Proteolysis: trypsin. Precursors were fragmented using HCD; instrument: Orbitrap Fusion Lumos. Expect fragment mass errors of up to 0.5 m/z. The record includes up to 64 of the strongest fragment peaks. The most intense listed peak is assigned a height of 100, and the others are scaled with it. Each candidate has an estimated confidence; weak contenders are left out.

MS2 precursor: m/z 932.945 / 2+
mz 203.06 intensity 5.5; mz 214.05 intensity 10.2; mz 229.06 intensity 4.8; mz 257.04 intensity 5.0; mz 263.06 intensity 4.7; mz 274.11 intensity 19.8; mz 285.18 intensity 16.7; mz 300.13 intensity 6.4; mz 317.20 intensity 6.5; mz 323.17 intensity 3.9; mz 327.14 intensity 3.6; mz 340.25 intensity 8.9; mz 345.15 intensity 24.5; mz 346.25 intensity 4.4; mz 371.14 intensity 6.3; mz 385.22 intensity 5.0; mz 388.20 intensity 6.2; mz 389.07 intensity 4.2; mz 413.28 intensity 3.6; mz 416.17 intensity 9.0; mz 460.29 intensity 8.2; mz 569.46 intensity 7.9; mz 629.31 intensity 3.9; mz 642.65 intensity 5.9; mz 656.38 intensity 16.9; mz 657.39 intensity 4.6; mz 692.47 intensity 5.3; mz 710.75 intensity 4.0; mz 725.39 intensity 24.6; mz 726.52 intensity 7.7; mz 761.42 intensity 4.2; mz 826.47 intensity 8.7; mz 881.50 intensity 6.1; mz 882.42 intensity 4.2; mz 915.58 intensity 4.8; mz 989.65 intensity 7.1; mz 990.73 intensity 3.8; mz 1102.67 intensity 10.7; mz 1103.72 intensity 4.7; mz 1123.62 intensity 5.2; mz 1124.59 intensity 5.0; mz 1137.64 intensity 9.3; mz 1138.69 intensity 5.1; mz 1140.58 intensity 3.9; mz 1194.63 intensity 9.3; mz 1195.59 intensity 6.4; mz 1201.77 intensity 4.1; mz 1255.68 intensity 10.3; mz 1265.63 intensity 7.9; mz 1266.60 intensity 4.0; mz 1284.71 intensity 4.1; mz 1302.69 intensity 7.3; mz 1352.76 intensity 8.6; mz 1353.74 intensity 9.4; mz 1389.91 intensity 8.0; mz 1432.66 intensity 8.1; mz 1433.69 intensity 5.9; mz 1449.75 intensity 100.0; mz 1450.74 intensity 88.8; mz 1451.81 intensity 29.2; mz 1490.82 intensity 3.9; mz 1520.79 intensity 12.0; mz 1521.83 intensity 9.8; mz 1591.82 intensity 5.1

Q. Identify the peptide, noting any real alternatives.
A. AAMAAPSAANQRPWEFF - almost certain, 99%

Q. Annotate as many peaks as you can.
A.
| m/z | ion |
|---|---|
| 1449.75 | y12 |
| 1450.74 | y12 iso1 |
| 725.39 | y5 |
| 345.15 | b4 |
| 274.11 | b3 |
| 1520.79 | y13 |
| 1521.83 | y13 iso1 |
| 1194.63 | y9 |
| 416.17 | b5 |
| 1352.76 | y11 |
| 1432.66 | y12-NH3 |
| 1265.63 | y10 |
| 726.52 | y5 iso1 |
| 317.20 | a4 |
| 1195.59 | y9 iso1 |
| 388.20 | a5 |
| 881.50 | y6 |
| 1433.69 | y12-NH3 iso1 |
| 1591.82 | y14 |
| 882.42 | y6 iso1 |
| 1266.60 | y10 iso1 |
| 1140.58 | b12 |
| 327.14 | b4-H2O |